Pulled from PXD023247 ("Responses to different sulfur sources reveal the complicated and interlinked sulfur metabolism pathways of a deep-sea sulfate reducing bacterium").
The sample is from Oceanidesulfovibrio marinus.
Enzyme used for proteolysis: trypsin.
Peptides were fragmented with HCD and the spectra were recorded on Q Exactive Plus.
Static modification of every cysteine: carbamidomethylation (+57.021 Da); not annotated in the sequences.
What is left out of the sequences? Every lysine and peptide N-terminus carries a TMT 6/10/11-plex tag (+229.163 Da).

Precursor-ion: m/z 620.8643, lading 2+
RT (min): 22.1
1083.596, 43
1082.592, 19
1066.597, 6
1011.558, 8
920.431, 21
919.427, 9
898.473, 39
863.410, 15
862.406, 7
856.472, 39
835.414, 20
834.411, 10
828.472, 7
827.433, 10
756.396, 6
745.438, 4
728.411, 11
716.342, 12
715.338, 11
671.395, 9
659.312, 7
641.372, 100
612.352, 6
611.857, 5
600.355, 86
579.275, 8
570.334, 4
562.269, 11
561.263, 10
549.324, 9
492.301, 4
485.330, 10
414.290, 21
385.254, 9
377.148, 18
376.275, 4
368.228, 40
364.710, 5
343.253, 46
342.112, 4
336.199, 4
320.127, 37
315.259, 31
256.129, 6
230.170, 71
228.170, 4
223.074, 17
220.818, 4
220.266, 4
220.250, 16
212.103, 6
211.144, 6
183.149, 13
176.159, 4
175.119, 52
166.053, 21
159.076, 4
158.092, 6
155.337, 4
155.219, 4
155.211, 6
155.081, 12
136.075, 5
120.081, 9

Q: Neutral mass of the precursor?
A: Subtract 1.00728 from the m/z and multiply the result by 2: 1239.714 Da.

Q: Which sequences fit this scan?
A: IAADAGQPIR
Certainty: 99%

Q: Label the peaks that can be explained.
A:
641.37 → y6
600.36 → b4
230.17 → whole tag
175.12 → y1
343.25 → b1
368.23 → y3-NH3
856.47 → b7
898.47 → y9
315.26 → a1
414.29 → b2
183.15 → int. PI-CO
728.41 → b6
827.43 → y8
485.33 → b3
671.40 → b5
385.25 → y3
828.47 → a7
1066.60 → b9
211.14 → int. PI
612.35 → parent-NH3++
158.09 → y1-NH3
756.40 → y7
611.86 → parent-H2O++
570.33 → y5

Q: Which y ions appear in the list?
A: y1, y3, y5, y6, y7, y8 and y9.

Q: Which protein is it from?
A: MBL fold metallo-hydrolase (DQK91_10080, A0A6P1ZJW2), residues 260 to 269.

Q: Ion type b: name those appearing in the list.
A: b1, b2, b3, b4, b5, b6, b7 and b9.